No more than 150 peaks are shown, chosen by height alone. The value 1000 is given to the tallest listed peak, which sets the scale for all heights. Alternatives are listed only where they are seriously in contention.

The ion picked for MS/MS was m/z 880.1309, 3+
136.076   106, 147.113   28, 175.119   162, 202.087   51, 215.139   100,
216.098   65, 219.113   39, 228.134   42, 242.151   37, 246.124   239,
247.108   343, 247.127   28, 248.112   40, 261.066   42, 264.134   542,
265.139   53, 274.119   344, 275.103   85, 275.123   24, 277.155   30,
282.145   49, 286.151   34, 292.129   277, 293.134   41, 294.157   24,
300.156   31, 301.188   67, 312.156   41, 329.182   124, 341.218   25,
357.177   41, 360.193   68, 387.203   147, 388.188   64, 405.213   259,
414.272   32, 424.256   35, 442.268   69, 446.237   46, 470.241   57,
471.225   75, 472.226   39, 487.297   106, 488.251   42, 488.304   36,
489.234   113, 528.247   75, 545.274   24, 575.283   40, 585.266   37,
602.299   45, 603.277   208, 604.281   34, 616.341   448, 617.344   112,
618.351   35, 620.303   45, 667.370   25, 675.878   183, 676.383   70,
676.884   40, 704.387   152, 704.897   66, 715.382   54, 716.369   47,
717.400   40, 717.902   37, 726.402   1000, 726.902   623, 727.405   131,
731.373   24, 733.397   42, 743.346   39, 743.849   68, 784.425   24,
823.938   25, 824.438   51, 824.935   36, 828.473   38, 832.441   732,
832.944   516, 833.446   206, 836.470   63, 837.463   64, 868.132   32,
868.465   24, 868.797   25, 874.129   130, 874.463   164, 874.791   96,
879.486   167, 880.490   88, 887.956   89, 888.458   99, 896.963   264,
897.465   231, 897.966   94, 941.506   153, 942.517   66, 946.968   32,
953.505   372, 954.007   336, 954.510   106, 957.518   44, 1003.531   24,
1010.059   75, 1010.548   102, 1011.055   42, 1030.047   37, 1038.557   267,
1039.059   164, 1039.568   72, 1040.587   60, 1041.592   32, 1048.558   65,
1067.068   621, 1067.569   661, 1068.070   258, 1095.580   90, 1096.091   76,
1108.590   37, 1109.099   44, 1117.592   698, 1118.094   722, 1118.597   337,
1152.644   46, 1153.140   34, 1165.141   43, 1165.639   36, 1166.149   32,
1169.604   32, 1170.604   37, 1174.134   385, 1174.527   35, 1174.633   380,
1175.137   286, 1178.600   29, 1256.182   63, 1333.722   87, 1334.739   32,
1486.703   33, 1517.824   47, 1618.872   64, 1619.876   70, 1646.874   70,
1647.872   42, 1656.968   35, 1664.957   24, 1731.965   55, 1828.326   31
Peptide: QYLTGGLIEPDTPGRVPLDEALQR (near certain)
Modified residues: none
Calculated monoisotopic mass: 2637.3762 Da
Precursor error: -2.0 ppm
Matched intensity: 78%
Protein: Plectin (PLEC, Q15149)
Order taken from the database: Q1-Y2, P10-D11, P13-V16, P17-L18, A21-Q23
Marked peaks: {"136.076": "Y immonium", "175.119": "y(1)", "215.139": "int LT", "216.098": "int TGG", "228.134": "int GGL", "242.151": "int LQ", "264.134": "a(2)", "265.139": "a(2) isotope", "274.119": "b(2)-H2O", "275.103": "b(2)-NH3", "275.123": "b(2)-H2O isotope", "277.155": "int YL", "286.151": "y(2)-NH3", "292.129": "b(2)", "293.134": "b(2) isotope", "329.182": "int LTGG", "341.218": "int GGLI", "387.203": "b(3)-H2O", "388.188": "b(3)-NH3", "405.213": "b(3)", "487.297": "y(4)", "488.251": "b(4)-H2O", "488.304": "y(4) isotope", "489.234": "b(4)-NH3", "545.274": "b(5)-H2O", "602.299": "b(6)-H2O", "603.277": "b(6)-NH3", "604.281": "b(6)-NH3 isotope", "616.341": "y(5)", "617.344": "y(5) isotope", "618.351": "y(5) 2nd isotope", "620.303": "b(6)", "667.370": "y(12)-NH3++", "675.878": "y(12)++", "676.383": "y(12)++ isotope", "676.884": "y(12)++ 2nd isotope", "715.382": "b(7)-H2O", "717.400": "y(13)-H2O++", "717.902": "y(13)-H2O++ isotope", "726.402": "y(13)++", "726.902": "y(13)++ isotope", "727.405": "y(13)++ 2nd isotope", "731.373": "y(6)", "832.441": "y(15)++", "832.944": "y(15)++ isotope", "833.446": "y(15)++ 2nd isotope", "874.129": "parent-H2O+++", "874.463": "parent-H2O+++ isotope", "874.791": "parent-H2O+++ 2nd isotope", "887.956": "y(16)-H2O++", "888.458": "y(16)-H2O++ isotope", "896.963": "y(16)++", "897.465": "y(16)++ isotope", "897.966": "y(16)++ 2nd isotope", "941.506": "y(8)", "942.517": "y(8) isotope", "953.505": "y(17)++", "954.007": "y(17)++ isotope", "954.510": "y(17)++ 2nd isotope", "1030.047": "y(19)-NH3++", "1038.557": "y(19)++", "1039.059": "y(19)++ isotope", "1039.568": "y(19)++ 2nd isotope", "1067.068": "y(20)++", "1067.569": "y(20)++ isotope", "1068.070": "y(20)++ 2nd isotope", "1108.590": "y(21)-H2O++", "1109.099": "y(21)-H2O++ isotope", "1117.592": "y(21)++", "1118.094": "y(21)++ isotope", "1118.597": "y(21)++ 2nd isotope", "1174.134": "y(22)++", "1174.633": "y(22)++ isotope", "1175.137": "y(22)++ 2nd isotope", "1333.722": "y(12)-NH3"}

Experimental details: Organism of origin: Homo sapiens. Experimental condition: clinical group: histologically normal; time: adult; material: monocytes; extract: basic reversed-phase peptide fractionation; method: basic reversed-phase fractionation, LTQ Orbitrap Elite; fraction: 27. MS2 fragmentation method: HCD.